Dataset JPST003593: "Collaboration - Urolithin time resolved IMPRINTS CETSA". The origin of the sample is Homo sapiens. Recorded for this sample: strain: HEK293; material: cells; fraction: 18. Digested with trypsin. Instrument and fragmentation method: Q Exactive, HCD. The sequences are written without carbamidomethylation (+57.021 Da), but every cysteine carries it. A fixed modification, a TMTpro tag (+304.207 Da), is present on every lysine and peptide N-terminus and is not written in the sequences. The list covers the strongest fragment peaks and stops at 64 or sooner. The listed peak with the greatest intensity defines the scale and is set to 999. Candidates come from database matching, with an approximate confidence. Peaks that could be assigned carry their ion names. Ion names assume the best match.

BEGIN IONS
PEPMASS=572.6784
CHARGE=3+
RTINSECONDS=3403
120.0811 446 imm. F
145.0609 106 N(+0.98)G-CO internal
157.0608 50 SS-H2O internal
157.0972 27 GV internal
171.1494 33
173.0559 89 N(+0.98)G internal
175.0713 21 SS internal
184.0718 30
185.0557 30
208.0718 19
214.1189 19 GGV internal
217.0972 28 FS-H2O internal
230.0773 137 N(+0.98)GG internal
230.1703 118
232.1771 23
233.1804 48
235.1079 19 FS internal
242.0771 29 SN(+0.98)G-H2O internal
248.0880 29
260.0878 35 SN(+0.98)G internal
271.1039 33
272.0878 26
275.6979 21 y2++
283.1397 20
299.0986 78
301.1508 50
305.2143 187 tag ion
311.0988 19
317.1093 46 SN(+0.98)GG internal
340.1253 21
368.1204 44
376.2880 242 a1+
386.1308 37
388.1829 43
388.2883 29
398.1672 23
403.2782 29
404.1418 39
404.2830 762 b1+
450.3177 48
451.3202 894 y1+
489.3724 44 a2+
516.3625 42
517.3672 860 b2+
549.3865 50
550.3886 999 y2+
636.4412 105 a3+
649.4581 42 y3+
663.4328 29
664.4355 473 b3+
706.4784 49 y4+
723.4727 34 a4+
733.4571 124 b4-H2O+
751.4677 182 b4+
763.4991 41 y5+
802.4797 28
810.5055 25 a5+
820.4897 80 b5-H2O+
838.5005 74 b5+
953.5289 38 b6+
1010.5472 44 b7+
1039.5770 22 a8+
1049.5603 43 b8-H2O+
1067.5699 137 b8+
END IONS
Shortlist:
1. VLFSSN(+0.98)GGVVK [near certain, 99%]
Mods: deamidation on N6
Monoisotopic mass: 1715.0115 Da
Precursor error: +1.1 ppm
Intensity explained: 87%
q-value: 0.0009
Source protein: Polypyrimidine tract-binding protein 1 (PTBP1, P26599)
Location: 498-508
Protein's organism: Homo sapiens
Measured neutral mass: 1715.013 Da